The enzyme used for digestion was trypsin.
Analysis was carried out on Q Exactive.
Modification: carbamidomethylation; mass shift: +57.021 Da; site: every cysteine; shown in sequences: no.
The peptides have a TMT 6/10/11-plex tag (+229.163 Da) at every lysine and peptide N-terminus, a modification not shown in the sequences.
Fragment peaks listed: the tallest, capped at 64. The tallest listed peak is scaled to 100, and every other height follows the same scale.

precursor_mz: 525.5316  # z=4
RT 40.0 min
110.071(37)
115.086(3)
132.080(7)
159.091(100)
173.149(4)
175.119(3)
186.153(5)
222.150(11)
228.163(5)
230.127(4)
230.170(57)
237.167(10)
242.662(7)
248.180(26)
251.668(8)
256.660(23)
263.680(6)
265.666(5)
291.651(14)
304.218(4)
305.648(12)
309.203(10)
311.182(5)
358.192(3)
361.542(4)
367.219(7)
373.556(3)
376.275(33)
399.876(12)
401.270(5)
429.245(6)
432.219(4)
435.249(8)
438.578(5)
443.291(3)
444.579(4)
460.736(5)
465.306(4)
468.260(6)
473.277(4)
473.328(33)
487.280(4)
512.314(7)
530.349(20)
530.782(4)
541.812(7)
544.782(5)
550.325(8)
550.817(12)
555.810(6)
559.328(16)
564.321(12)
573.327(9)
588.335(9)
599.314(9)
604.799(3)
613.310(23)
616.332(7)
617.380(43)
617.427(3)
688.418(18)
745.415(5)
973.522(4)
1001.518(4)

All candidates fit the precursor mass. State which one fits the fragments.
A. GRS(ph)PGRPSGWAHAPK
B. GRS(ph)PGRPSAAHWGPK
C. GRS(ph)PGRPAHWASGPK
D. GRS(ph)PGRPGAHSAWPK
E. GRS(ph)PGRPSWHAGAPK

GRS(ph)PGRPAHWASGPK, listed as C. b and y ions matched in the spectrum: 9 for A, 10 for B, 13 for C, 9 for D and 9 for E.

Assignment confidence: 0.99
Interpreted peaks: y1+ at 376.275 | y2+ at 473.328 | y2++ at 237.167 | y3+ at 530.349 | y4+ at 617.380 | y5+ at 688.418 | y12++ at 745.415 | b2+ at 443.291 | b2++ at 222.150 | b3++ at 305.648 | b6++ at 460.736 | b8++ at 544.782 | b9++ at 613.310 | b3-H3PO4+ at 512.314 | b3-H3PO4++ at 256.660 | b9-H3PO4++ at 564.321 | b9-NH3++ at 604.799 | PGR internal at 311.182 | PGRPAH internal at 616.332 | immonium H at 110.071 | immonium W at 159.091 | tag ion at 230.170